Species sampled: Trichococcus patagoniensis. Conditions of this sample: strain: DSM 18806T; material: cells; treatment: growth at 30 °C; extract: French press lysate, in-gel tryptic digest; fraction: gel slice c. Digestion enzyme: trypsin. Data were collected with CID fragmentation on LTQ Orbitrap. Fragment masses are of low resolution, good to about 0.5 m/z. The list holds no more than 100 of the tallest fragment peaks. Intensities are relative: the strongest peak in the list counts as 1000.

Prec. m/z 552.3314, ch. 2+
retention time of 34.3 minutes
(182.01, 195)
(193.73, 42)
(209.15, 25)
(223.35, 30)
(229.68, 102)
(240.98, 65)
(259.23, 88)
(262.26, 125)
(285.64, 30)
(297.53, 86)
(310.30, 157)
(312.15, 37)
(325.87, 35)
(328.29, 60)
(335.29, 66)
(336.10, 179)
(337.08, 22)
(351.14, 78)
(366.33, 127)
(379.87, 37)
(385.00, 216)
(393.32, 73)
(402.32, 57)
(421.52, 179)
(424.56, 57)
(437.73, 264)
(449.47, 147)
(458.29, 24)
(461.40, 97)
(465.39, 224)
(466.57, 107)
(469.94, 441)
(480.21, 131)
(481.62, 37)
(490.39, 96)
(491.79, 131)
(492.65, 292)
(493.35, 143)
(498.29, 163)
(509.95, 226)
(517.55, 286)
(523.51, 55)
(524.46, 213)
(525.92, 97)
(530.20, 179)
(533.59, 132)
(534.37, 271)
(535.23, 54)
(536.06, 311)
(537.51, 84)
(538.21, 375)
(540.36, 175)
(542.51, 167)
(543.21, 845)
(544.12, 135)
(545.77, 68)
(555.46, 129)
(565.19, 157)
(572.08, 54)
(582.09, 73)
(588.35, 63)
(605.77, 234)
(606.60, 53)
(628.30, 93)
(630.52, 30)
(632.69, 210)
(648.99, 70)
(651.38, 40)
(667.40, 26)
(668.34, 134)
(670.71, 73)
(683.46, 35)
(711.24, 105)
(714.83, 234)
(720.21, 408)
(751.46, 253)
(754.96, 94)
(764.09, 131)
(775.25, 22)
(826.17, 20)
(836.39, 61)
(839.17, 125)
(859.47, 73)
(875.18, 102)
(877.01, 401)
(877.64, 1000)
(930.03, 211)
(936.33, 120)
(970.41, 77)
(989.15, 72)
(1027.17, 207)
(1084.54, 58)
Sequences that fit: {"ILGTLIGTGMK": "99%"}
Mods: none
Calculated monoisotopic mass: 1102.6420 Da
Matched intensity: 19%
Bond coverage: 5 of 10
Protein's organism: Trichococcus patagoniensis
Peak identities:
- y9, 877.64
- b4, 385.00
- b5, 498.29
- b7, 668.34
- b9, 826.17
- b2-H2O, 209.15
- b5-H2O, 480.21
- p-H2O²⁺, 543.21